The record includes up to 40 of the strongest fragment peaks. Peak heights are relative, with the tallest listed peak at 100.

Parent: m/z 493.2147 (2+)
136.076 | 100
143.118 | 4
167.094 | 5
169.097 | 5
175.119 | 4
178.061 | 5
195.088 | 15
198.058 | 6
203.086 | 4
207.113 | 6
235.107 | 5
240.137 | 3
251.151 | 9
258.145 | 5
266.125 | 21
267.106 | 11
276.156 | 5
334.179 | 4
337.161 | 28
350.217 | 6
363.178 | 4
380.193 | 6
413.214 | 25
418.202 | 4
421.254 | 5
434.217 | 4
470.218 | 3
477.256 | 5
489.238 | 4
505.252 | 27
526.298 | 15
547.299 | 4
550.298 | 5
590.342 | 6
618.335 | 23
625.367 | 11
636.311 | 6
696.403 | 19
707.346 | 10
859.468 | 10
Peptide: M[Oxidation]MAFAGADR
Confidence in the match: medium, 65%
Other contenders: MM[Oxidation]AFAGADR - very low, 25%
The peaks do not settle the modification site.
Fragment matches (first sequence): y1 (175.119); y4 (418.202); y5 (489.238); y6 (636.311); y7 (707.346)
Apparently also in the isolation window: GHAAPALYAVLHEK [z=3] - b2 (195.088); b3 (266.125); y2 (276.156); b4 (337.161); y3 (413.214); b6 (505.252); y4 (526.298); b7 (618.335); y5 (625.367); y6 (696.403); y7 (859.468)

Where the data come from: Recorded for this sample: organism: Metallosphaera javensis; material: whole cells; treatment: none (host monoculture). Protease for the digest: trypsin. How were the spectra acquired? On Orbitrap Exploris 480, using HCD.